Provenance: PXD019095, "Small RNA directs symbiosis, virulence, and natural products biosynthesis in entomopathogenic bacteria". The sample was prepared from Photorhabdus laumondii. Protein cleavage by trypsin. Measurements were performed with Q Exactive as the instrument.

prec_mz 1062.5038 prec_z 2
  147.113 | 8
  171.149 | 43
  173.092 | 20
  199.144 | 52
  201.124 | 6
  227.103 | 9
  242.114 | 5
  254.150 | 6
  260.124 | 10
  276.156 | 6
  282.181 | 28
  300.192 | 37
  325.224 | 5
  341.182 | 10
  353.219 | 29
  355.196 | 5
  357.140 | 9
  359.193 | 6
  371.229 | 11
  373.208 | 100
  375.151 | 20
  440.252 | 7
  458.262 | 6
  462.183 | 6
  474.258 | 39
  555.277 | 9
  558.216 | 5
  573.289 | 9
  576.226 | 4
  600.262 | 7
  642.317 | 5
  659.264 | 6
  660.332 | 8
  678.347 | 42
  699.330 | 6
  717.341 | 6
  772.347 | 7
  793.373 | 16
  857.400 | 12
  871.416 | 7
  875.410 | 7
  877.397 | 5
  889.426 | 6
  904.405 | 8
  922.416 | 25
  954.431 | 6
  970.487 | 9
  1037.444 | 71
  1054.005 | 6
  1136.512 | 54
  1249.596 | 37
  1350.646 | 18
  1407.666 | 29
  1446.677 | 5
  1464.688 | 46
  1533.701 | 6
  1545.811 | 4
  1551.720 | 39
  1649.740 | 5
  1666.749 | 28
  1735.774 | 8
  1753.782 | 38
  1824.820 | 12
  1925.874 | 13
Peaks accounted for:
- y1+, 147.113
- y2+, 276.156
- y3+, 373.208
- y4+, 474.258
- y6+, 678.347
- y7+, 793.373
- y8+, 922.416
- y9+, 1037.444
- y10+, 1136.512
- y11+, 1249.596
- y12+, 1350.646
- y13+, 1407.666
- y14+, 1464.688
- y15+, 1551.720
- y16+, 1666.749
- y17+, 1753.782
- y17++, 877.397
- y18+, 1824.820
- y19+, 1925.874
- b2+, 199.144
- b3+, 300.192
- b4+, 371.229
- b5+, 458.262
- b6+, 573.289
- b8+, 717.341
- b10+, 875.410
- y3-H2O+, 355.196
- y8-H2O+, 904.405
- y15-H2O+, 1533.701
- y17-H2O+, 1735.774
- y19-H2O++, 954.431
- b3-H2O+, 282.181
- b4-H2O+, 353.219
- b5-H2O+, 440.252
- b6-H2O+, 555.277
- b8-H2O+, 699.330
- b10-H2O+, 857.400
- b11-H2O+, 970.487
- a2+, 171.149
- int TA, 173.092
- int VT, 201.124
- int PE, 227.103
- int TAS-H2O, 242.114
- int TAS, 260.124
- int VTAS, 359.193
- int TASD, 375.151
Match: VVTASDSGGTLVDEDGFTPEK
Confidence in the match: 99%
Modified residues: none | Calculated mass: 2122.9906 Da | Precursor mass error: +1.1 ppm | Cleavages seen: 18 of 20 | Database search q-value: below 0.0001